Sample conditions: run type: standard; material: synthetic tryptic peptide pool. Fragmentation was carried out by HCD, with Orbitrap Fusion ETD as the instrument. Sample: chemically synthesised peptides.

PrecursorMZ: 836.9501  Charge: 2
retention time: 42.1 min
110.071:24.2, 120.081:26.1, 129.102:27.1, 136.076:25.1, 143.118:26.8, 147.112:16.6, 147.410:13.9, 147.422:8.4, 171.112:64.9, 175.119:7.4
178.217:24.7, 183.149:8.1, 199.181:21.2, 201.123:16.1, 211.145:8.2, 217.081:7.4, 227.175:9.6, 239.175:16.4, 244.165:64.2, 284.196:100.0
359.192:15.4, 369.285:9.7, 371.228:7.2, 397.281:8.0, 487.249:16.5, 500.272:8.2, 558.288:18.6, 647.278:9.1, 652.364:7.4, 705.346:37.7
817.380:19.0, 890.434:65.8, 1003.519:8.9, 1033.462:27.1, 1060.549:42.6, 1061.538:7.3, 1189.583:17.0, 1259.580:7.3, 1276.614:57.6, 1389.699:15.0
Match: AVLISEGLGQFAQDPK [almost certain]
Modified residues: none | Formula: C75H121N19O24 | Theoretical neutral mass: 1671.8832 Da | Precursor error: +1.5 ppm | Share of listed intensity explained: 73% | Cleavages seen: 12 of 15 | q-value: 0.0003 | Cleavage: one end was not made by the enzyme
Ion assignments:
110.071:24.2 (unassigned), 120.081:26.1 (immonium F), 129.102:27.1 (y1-H2O), 136.076:25.1 (unassigned), 143.118:26.8 (a2), 147.112:16.6 (y1), 147.410:13.9 (unassigned), 147.422:8.4 (unassigned), 171.112:64.9 (b2), 175.119:7.4 (unassigned)
178.217:24.7 (unassigned), 183.149:8.1 (unassigned), 199.181:21.2 (internal LI-CO), 201.123:16.1 (internal IS), 211.145:8.2 (unassigned), 217.081:7.4 (internal SE), 227.175:9.6 (internal LI), 239.175:16.4 (unassigned), 244.165:64.2 (y2), 284.196:100.0 (b3)
359.192:15.4 (y3), 369.285:9.7 (a4), 371.228:7.2 (unassigned), 397.281:8.0 (b4), 487.249:16.5 (y4), 500.272:8.2 (unassigned), 558.288:18.6 (y5), 647.278:9.1 (unassigned), 652.364:7.4 (b7-H2O), 705.346:37.7 (unassigned)
817.380:19.0 (unassigned), 890.434:65.8 (y8), 1003.519:8.9 (y9), 1033.462:27.1 (unassigned), 1060.549:42.6 (y10), 1061.538:7.3 (y10 isotope), 1189.583:17.0 (y11), 1259.580:7.3 (y12-NH3), 1276.614:57.6 (y12), 1389.699:15.0 (y13)